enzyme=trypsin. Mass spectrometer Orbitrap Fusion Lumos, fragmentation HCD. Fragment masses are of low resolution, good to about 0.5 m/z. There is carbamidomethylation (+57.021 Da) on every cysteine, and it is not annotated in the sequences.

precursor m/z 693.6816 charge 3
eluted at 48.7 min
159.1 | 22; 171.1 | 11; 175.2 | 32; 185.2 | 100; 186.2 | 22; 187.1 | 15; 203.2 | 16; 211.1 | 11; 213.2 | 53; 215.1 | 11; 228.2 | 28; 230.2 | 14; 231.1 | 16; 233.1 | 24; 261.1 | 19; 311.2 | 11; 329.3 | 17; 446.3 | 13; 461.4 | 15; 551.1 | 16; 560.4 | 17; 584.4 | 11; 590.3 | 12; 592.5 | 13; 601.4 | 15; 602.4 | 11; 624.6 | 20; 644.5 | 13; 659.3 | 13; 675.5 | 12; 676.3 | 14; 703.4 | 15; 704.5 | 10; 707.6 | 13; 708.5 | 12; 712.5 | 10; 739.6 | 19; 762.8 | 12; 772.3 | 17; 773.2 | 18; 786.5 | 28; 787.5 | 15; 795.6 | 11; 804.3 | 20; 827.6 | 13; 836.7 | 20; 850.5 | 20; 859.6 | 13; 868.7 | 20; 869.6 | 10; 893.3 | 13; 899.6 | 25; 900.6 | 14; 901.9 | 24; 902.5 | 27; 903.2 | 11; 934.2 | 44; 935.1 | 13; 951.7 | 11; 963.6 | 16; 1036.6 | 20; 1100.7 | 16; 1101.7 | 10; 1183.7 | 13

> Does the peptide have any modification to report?
Yes, namely oxidation on M11.

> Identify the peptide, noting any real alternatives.
IVMEETEFHLM(ox)LESAKR, probability 99%

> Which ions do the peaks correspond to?
y1 = 175.2, a2 = 185.2, b2 = 213.2, y4 = 461.4, y9++ = 551.1, b5-H2O = 584.4, y5 = 590.3, y10++ = 624.6, y6 or b6 = 703.4, y12++ = 739.6, y7 = 850.5, y14++ = 868.7, y15++ = 934.2, y8 = 963.6, y9 = 1100.7, y9 M+1 = 1101.7